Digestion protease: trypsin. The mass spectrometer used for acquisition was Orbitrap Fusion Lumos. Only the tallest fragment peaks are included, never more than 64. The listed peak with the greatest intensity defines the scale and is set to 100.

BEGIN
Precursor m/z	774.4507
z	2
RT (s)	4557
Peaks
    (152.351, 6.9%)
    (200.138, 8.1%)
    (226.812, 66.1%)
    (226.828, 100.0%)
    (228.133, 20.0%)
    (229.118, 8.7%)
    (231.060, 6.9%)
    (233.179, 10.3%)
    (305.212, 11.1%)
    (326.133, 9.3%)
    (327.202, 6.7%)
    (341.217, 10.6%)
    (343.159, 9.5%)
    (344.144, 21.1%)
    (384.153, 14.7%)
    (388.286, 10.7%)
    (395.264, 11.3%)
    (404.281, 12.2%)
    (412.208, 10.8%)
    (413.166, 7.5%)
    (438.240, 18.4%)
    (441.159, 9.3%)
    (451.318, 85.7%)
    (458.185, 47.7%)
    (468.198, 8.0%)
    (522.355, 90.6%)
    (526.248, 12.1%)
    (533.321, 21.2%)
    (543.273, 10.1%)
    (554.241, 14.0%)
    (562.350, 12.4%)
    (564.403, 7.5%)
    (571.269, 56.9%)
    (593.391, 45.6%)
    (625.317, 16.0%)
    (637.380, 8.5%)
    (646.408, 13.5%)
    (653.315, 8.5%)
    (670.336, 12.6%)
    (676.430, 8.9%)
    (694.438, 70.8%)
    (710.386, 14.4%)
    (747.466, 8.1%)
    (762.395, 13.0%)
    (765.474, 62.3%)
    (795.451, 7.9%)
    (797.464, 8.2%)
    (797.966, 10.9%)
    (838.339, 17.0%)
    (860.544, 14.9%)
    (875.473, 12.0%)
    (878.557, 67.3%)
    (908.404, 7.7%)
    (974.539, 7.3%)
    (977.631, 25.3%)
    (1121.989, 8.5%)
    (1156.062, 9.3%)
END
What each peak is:
- y1, 451.318
- y2, 522.355
- y3, 593.391
- y4, 694.438
- y5, 765.474
- y6, 878.557
- y7, 977.631
- b2, 231.060
- b3, 344.144
- b4, 458.185
- b5, 571.269
- b6, 670.336
- y4-H2O, 676.430
- y5-H2O, 747.466
- y6-H2O, 860.544
- b3-H2O, 326.133
- b4-NH3, 441.159
- b5-NH3, 554.241
- b6-NH3, 653.315
- a5, 543.273
- int LN-CO, 200.138
- int LN, 228.133
- int DL, 229.118
- int NLV, 327.202
- int LNL, 341.217
- int DLN, 343.159
- whole tag, 305.212
Possible identities: {"DDLNLVLATAAK[+304.2071]": "99%"}
Error: -1.5 ppm; Matched intensity: 61%; Bonds covered: 10 of 11; Precursor neutral mass: 1546.887 Da; Residues whose order the peaks leave open: none